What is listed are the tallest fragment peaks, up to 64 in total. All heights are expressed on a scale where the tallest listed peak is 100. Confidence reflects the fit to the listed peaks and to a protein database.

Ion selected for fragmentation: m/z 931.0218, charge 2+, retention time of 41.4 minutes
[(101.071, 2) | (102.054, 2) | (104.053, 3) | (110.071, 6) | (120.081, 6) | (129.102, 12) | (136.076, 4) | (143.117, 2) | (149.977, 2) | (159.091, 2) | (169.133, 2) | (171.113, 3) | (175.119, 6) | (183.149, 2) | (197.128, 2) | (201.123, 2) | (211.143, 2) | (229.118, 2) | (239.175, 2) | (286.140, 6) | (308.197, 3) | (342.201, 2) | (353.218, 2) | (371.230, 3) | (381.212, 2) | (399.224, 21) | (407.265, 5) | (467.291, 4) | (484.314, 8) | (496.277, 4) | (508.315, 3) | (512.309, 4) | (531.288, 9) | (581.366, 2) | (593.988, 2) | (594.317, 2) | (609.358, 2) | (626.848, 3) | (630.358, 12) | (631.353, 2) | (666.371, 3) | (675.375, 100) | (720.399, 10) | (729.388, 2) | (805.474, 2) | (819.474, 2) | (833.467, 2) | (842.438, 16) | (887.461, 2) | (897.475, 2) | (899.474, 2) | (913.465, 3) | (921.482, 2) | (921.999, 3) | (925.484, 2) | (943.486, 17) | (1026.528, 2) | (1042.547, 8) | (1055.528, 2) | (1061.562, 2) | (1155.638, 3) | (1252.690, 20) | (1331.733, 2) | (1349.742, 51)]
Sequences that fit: {"LGIDLPPLVTPDVPGTTR": "98%"}
Mods: none
Molecular formula: C84H141N21O26
Share of listed intensity explained: 78%
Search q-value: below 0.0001
Source protein: Sulfatase-modifying factor enzyme-like domain-containing protein (Amuc_1788, B2UMQ0)
Species: Akkermansia muciniphila
Measured neutral mass: 1860.029 Da
Fragment annotation: 675.375 (y13^2), 1349.742 (y13), 399.224 (b4), 1252.690 (y12), 943.486 (y9), 842.438 (y8), 630.358 (y6), 531.288 (y5), 484.314 (a5), 1042.547 (y10), 175.119 (y1), 286.140 (int GID), 407.265 (int PPLV), 512.309 (b5), 626.848 (y12^2), 171.113 (b2), 508.315 (int PPLVT), 1155.638 (y11), 371.230 (a4), 308.197 (int LPP), 666.371 (y13-H2O^2), 201.123 (int VT), 169.133 (int VP-CO), 211.143 (int LP), 229.118 (int ID), 581.366 (a6), 143.117 (a2), 342.201 (int IDL), 609.358 (b6), 381.212 (b4-H2O), 183.149 (int LP-CO), 1331.733 (y13-H2O), 197.128 (int VP)

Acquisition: The biological source of the sample is Akkermansia muciniphila ATCC BAA-835. Experimental condition: strain: MucT (ATCC BAA-835); material: cells; medium: basal medium; treatment: vehicle control; time: 21 h. Protease used: trypsin. Acquired on Orbitrap Exploris 480 with HCD.